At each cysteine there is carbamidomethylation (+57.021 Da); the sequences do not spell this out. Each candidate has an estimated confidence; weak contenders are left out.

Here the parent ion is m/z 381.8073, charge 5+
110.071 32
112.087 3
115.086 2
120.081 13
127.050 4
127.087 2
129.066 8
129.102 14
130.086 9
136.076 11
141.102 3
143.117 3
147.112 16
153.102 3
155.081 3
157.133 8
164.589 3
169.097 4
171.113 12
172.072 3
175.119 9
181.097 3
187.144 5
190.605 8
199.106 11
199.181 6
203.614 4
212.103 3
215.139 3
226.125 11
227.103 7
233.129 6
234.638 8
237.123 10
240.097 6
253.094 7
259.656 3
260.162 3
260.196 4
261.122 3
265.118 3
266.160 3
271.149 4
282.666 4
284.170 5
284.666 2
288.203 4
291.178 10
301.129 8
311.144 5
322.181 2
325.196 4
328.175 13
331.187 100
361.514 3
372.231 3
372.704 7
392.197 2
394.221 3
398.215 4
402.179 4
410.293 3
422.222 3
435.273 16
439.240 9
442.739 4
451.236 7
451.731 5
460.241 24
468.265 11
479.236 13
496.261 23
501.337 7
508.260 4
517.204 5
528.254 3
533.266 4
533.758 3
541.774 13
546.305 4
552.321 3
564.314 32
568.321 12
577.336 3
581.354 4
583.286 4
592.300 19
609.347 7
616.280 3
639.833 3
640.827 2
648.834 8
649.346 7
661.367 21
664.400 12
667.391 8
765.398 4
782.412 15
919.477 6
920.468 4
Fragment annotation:
110.071	imm(H)
112.087	imm(R-NH3)
129.102	y1-H2O
130.086	y1-NH3
136.076	imm(Y)
147.112	y1
164.589	b3++
172.072	b2
266.160	y2-H2O
284.170	y2
284.666	y5++
311.144	b3-NH3
325.196	int(RPA)
328.175	b3
361.514	y9+++
398.215	y3
402.179	int(TYH)
439.240	int(NRPA)
451.236	y8-H2O++
451.731	y8-NH3++
460.241	y8++
468.265	a5
479.236	b5-NH3
496.261	b5
517.204	int(TYHD)
533.266	y9-NH3++
541.774	y9++
568.321	y5
581.354	a6
583.286	y10-H2O++
592.300	y10++
609.347	b6
639.833	y11-H2O++
648.834	y11++
667.391	y6
765.398	y7-NH3
782.412	y7
919.477	y8
Top candidate: GNRPAILTYHDVGLNHK
Est. probability: 99%
Molecular formula: C84H133N27O24
Calculated monoisotopic mass: 1904.0017 Da
Precursor error: -0.8 ppm
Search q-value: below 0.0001
Observed mass: 1904.000 Da
Order not fixed by the main ion series: G1-N2, P4-A5, G13-L14

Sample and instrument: The study covers Homo sapiens and Mus musculus. Recorded for this sample: strain: C57BL/6; material: cerebellum; genotype: wild type; extract: whole tissue lysate (8 M urea); method: Orbitrap Exploris 480. The peptides come from proteins digested with trypsin. Fragmentation mode: HCD.